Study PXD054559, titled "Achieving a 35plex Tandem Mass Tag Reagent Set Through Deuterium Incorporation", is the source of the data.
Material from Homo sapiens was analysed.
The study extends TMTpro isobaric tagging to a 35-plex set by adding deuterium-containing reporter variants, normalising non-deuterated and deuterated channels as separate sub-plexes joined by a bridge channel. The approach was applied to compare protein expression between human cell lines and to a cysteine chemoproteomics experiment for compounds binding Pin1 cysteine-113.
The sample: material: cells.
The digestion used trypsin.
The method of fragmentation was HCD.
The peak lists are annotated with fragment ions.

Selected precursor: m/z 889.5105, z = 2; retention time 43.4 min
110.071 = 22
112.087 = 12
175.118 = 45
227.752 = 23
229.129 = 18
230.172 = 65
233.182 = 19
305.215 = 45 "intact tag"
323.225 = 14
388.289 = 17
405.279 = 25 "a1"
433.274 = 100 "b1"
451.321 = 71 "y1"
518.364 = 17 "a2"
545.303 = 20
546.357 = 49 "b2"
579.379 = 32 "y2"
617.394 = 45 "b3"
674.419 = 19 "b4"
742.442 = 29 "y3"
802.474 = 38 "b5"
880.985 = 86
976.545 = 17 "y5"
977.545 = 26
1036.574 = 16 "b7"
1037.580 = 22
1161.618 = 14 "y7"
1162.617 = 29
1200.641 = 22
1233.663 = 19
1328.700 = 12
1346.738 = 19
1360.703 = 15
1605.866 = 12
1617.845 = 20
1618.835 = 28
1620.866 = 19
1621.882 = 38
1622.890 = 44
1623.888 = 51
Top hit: (tmtpro)-QLAGQSFYQK(tmtpro), probability 0.99
Modifications: a TMTpro tag on the N-terminus and a TMTpro tag on K10 | Calculated mass: 1777.0020 Da | Precursor mass error: +2.5 ppm | Matched intensity: 42% | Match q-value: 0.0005 | Protein: Filamin-binding LIM protein 1 (FBLIM1, Q8WUP2) | Location: 217-226 | Measured neutral mass: 1777.006 Da | Residues whose order the peaks leave open: S6-F7